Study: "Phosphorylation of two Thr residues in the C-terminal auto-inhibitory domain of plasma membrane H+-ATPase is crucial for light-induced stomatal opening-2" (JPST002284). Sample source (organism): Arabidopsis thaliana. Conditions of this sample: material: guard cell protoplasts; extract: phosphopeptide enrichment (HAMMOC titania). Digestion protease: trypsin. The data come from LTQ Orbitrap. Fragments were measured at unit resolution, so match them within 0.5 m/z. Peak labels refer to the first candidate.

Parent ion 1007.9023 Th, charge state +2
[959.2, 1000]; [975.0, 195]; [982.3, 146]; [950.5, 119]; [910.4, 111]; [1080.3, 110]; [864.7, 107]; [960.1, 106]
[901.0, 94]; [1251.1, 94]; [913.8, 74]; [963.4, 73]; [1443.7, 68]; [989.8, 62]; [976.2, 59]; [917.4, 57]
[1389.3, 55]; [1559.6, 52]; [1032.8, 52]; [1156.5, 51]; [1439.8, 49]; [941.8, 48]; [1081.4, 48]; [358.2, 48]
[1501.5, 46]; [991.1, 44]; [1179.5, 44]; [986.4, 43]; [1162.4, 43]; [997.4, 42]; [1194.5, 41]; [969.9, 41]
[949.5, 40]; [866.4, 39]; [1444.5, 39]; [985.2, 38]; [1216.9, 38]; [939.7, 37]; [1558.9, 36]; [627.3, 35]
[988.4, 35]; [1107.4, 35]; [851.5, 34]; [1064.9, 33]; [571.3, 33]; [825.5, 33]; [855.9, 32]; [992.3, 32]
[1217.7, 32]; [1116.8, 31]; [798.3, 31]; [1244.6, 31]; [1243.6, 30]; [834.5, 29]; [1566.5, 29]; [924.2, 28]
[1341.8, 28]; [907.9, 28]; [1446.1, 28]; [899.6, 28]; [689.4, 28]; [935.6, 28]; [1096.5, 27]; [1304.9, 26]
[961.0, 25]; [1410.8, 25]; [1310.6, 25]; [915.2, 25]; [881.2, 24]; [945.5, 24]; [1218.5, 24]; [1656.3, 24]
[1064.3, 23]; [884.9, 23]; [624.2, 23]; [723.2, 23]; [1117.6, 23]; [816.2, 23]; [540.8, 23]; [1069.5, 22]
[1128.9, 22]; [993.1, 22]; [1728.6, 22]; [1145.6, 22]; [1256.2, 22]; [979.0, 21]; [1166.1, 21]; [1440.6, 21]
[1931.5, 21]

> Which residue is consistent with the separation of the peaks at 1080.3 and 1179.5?
Gap of 99.2 observed, consistent with residue mass 99.1 for valine (V).

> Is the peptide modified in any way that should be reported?
Yes. The peptide carries the following: carbamidomethylation on C6, phosphorylation on S10 and phosphorylation on S17.

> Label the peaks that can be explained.
y5 = 571.3, y7 +NL = 798.3, y9 +S(+79.97)D = 1080.3, y10 +V = 1179.5, y12 +FL = 1439.8, y15(2+) +AGC(+57.02) = 864.7, b9 = 935.6, b11 +S(+79.97)D = 1217.7, b14 +NLD = 1559.6, y4-H3PO4 = 358.2, y9-H3PO4 = 982.3, y10-NH3 = 1162.4, y11-H3PO4 = 1194.5, y12-H3PO4 = 1341.8, y14-H3PO4 = 1558.9, b9-H2O = 917.4, parent-H3PO4(2+) = 959.2, y12+i = 1440.6

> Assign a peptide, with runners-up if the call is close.
TSVAGC(+57.02)FLVS(+79.97)DNLDGGS(+79.97)R
Confidence: 0.99

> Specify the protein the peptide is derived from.
BTB/POZ domain-containing protein At1g30440 (At1g30440, Q9S9Q9), residues 511 to 528; it is shared, with other genes numbering 1.

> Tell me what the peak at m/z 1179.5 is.
The ion at m/z 1179.5 is y10, corresponding to the last 10 residues (VSDNLDGGSR), charge 1+.

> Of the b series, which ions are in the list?
b9, b11 and b14.

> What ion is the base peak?
The ion at m/z 959.2 is parent-H3PO4(2+), corresponding to the whole peptide after loss of phosphoric acid.